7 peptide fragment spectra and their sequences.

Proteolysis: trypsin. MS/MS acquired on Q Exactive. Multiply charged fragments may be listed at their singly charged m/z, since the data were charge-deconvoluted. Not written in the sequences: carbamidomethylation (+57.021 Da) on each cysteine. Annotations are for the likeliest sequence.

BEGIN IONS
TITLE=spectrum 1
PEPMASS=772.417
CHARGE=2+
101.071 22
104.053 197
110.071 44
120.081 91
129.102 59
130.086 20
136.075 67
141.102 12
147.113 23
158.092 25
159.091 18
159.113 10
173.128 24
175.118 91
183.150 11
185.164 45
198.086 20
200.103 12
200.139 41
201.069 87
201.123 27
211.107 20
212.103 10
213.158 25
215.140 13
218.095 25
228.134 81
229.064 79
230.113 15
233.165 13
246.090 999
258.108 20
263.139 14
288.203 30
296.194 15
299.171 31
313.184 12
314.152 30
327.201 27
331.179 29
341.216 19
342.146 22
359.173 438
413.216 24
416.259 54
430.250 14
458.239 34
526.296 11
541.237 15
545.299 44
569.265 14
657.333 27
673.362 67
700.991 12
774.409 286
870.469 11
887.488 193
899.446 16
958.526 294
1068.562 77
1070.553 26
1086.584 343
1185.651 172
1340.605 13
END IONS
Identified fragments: 101.071 = immonium Q; 104.053 = immonium M; 158.092 = y1-NH3; 175.118 = y1; 185.164 = int(IV-CO); 200.103 = int(QA); 200.139 = int(NI-CO); 212.103 = int(TQ-H2O); 213.158 = int(IV); 215.140 = int(IT); 218.095 = a2; 228.134 = int(NI); 229.064 = b2-NH3; 230.113 = int(TQ); 246.090 = b2; 258.108 = int(QE); 288.203 = y2; 299.171 = int(VQA); 313.184 = int(QAI); 327.201 = int(NIV); 331.179 = a3; 341.216 = int(IVQ); 342.146 = b3-NH3; 359.173 = b3; 416.259 = y3; 458.239 = b4; 545.299 = y4; 569.265 = b5-NH3; 657.333 = b6; 673.362 = y5; 774.409 = y6; 870.469 = y7-NH3; 887.488 = y7; 958.526 = y8; 1068.562 = y9-H2O; 1086.584 = y9; 1185.651 = y10
Likeliest peptide: MNIVQAITQEQLR [0.99]
Cleavages seen: 11 of 12

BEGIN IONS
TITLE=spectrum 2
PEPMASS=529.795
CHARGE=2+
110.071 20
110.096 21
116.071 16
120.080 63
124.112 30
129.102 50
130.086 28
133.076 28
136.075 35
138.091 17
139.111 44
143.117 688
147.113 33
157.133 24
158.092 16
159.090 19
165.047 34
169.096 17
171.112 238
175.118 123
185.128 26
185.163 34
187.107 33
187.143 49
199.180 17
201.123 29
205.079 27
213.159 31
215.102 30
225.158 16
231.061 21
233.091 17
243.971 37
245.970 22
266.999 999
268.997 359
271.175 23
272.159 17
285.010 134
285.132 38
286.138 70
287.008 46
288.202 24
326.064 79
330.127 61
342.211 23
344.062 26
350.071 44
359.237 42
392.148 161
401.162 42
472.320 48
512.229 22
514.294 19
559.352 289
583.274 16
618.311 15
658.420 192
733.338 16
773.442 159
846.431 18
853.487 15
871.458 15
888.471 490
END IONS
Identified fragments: 143.117 = a2; 157.133 = int(LA-CO); 158.092 = y1-NH3; 169.096 = int(VS-H2O); 171.112 = b2; 175.118 = y1; 185.128 = int(LA); 187.107 = int(VS); 201.123 = int(SL); 215.102 = int(VD); 231.061 = int(DD); 271.175 = y2-NH3; 272.159 = int(SLA); 286.138 = b3; 288.202 = y2; 330.127 = int(VDD); 342.211 = y3-NH3; 359.237 = y3; 401.162 = b4; 472.320 = y4; 559.352 = y5; 658.420 = y6; 773.442 = y7; 888.471 = y8
Likeliest peptide: AVDDVSLAIR [0.99]
Cleavages seen: 8 of 9

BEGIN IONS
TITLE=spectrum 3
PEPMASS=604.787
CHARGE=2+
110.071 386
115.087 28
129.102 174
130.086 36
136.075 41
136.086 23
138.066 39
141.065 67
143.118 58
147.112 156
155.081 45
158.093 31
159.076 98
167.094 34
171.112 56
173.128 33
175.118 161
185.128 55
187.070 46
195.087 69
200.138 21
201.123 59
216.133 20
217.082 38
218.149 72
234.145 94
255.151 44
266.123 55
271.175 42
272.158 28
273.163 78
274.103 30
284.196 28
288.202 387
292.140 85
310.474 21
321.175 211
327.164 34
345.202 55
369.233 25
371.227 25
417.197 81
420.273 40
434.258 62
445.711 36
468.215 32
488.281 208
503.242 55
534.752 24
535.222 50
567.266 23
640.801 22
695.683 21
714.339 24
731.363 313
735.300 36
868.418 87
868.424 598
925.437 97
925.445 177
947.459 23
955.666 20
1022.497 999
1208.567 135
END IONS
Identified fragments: 110.071 = immonium H; 155.081 = int(PG); 158.093 = y1-NH3; 159.076 = a2; 167.094 = int(GH-CO); 175.118 = y1; 187.070 = b2; 195.087 = int(GH); 266.123 = int(HQ); 271.175 = y2-NH3; 288.202 = y2; 292.140 = int(PGH); 488.281 = y4; 503.242 = y9-NH3²⁺; 535.222 = int(PGHQD); 567.266 = y10-H2O²⁺; 714.339 = y6-NH3; 731.363 = y6; 868.424 = y7; 925.445 = y8; 1022.497 = y9; 1208.567 = parent
Likeliest peptide: GEPGHQDAELR [0.99]
Cleavages seen: 7 of 10

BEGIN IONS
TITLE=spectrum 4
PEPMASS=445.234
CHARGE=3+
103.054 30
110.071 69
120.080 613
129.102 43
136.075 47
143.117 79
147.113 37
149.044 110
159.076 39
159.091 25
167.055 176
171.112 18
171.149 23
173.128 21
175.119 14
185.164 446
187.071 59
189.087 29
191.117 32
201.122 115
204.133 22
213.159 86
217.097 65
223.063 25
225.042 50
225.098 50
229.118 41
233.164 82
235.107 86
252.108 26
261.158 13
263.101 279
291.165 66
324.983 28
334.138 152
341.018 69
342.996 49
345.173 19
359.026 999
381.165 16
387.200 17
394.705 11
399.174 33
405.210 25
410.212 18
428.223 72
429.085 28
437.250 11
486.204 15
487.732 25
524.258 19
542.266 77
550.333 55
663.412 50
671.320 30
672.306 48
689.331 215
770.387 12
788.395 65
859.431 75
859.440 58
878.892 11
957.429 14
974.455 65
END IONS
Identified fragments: 110.071 = immonium H; 120.080 = immonium F; 129.102 = y1-H2O; 147.113 = y1; 185.164 = a2; 204.133 = y2; 213.159 = b2; 291.165 = y3; 334.138 = int(FDA); 345.173 = y6²⁺; 394.705 = y7²⁺; 399.174 = int(FNH); 410.212 = y4-H2O; 428.223 = y4; 486.204 = int(FNHS); 487.732 = y9²⁺; 524.258 = y5-H2O; 542.266 = y5; 671.320 = y6-H2O; 672.306 = y6-NH3; 689.331 = y6; 770.387 = y7-H2O; 788.395 = y7; 859.440 = y8; 957.429 = y9-NH3; 974.455 = y9
Likeliest peptide: VLFDAVFNHSGK [0.99]
Cleavages seen: 10 of 11

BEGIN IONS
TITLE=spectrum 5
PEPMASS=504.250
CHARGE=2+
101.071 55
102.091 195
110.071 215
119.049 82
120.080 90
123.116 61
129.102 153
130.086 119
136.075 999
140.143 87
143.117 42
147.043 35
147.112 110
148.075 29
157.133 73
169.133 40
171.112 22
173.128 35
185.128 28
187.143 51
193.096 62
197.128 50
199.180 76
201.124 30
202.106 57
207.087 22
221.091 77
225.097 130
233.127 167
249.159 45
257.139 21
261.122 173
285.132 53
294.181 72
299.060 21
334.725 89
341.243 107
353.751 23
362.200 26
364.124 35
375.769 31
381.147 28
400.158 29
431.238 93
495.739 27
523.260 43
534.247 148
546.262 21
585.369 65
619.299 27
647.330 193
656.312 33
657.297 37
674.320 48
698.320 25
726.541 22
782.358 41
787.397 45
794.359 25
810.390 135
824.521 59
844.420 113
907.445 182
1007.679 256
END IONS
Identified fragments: 101.071 = immonium Q; 110.071 = immonium H; 120.080 = immonium F; 129.102 = y1-H2O; 130.086 = y1-NH3; 136.075 = immonium Y; 147.112 = y1; 193.096 = a2; 221.091 = b2; 294.181 = y2; 381.147 = int(QDH); 400.158 = int(DHF); 431.238 = y3; 495.739 = parent-NH3²⁺; 546.262 = y4; 656.312 = y5-H2O; 657.297 = y5-NH3; 674.320 = y5; 787.397 = y6; 844.420 = y7
Likeliest peptide: YGLQDHFK [0.99]
Cleavages seen: 7 of 7

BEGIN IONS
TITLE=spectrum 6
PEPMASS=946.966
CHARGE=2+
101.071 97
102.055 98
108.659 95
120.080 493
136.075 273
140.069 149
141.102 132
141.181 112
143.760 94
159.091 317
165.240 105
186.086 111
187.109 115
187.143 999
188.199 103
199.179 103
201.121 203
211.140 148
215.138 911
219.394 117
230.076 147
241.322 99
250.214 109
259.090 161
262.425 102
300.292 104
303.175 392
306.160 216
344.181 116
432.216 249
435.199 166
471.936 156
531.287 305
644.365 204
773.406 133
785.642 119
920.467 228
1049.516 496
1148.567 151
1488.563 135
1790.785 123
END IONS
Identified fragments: 101.071 = immonium Q; 102.055 = immonium E; 120.080 = immonium F; 186.086 = int(GQ); 187.143 = a2; 215.138 = b2; 259.090 = int(EE); 303.175 = y3; 344.181 = b3; 432.216 = y4; 531.287 = y5; 644.365 = y6; 773.406 = y7; 920.467 = y8; 1049.516 = y9; 1148.567 = y10
Likeliest peptide: TLEEGQSVEFEIVEGAR [0.99]
Cleavages seen: 10 of 16

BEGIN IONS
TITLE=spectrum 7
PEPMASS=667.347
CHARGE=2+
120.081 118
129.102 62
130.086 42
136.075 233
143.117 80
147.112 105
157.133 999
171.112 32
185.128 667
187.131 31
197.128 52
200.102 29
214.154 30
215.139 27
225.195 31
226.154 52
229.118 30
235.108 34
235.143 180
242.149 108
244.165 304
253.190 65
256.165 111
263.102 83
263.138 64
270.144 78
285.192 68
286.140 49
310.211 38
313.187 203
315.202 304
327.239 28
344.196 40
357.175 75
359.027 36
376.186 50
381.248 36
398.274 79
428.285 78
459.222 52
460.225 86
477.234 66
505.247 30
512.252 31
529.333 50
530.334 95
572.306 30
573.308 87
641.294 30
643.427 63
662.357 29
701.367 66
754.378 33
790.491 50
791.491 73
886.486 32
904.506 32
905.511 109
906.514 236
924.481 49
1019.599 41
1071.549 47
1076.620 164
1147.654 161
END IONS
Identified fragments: 120.081 = immonium F; 129.102 = y1-H2O; 130.086 = y1-NH3; 136.075 = immonium Y; 147.112 = y1; 235.143 = a2; 263.138 = b2; 512.252 = y4; 641.294 = y5; 754.378 = y6; 924.481 = y8; 1071.549 = y9
Likeliest peptide: VYFGLIEAMYK [0.90]
Cleavages seen: 6 of 10